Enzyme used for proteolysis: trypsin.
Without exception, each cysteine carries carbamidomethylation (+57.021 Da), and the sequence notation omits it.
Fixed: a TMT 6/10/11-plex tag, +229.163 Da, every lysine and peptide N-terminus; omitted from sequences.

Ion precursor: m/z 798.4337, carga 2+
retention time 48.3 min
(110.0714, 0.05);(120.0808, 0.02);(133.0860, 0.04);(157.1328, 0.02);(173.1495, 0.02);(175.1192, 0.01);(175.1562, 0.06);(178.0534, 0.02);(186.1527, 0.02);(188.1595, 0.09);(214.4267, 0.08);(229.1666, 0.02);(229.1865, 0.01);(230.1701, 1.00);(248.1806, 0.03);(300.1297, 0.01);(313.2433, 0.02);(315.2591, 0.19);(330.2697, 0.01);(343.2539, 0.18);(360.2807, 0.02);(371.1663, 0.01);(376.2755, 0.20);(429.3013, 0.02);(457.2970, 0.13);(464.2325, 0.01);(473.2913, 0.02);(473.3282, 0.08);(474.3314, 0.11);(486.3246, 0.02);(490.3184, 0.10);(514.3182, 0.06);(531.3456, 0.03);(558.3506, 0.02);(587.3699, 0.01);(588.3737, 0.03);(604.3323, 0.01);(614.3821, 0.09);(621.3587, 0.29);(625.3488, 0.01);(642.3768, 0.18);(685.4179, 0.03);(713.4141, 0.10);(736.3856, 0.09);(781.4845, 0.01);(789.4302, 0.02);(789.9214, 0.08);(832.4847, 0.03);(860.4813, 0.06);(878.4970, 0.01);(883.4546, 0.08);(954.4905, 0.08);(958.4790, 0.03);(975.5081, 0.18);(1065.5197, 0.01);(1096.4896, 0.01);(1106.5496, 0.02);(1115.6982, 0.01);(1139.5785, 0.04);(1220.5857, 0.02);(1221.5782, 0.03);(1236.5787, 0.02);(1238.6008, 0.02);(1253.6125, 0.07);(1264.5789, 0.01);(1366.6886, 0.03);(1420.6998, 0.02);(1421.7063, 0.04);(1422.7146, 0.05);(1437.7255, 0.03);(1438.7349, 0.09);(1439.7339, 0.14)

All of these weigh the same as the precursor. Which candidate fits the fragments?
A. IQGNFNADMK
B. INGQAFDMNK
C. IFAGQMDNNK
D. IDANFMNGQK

Candidate B, INGQAFDMNK.

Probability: 99%
Labelled peaks: {"y1": 376.2755, "y2": 490.3184, "y3": 621.3587, "y4": 736.3856, "y5": 883.4546, "y6": 954.4905, "y8": 1139.5785, "y9": 1253.6125, "b1": 343.2539, "b2": 457.2970, "b3": 514.3182, "b4": 642.3768, "b5": 713.4141, "b6": 860.4813, "b7": 975.5081, "b8": 1106.5496, "b9": 1220.5857, "y2-NH3": 473.2913, "y3-NH3": 604.3323, "y7-NH3": 1065.5197, "y9-NH3": 1236.5787, "b4-NH3": 625.3488, "b7-NH3": 958.4790, "a1": 315.2591, "a2": 429.3013, "a3": 486.3246, "a4": 614.3821, "a5": 685.4179, "a6": 832.4847, "precursor-H2O++": 789.4302, "precursor-NH3++": 789.9214, "internal NGQ": 300.1297, "internal NGQA": 371.1663, "immonium F": 120.0808, "intact tag": 230.1701}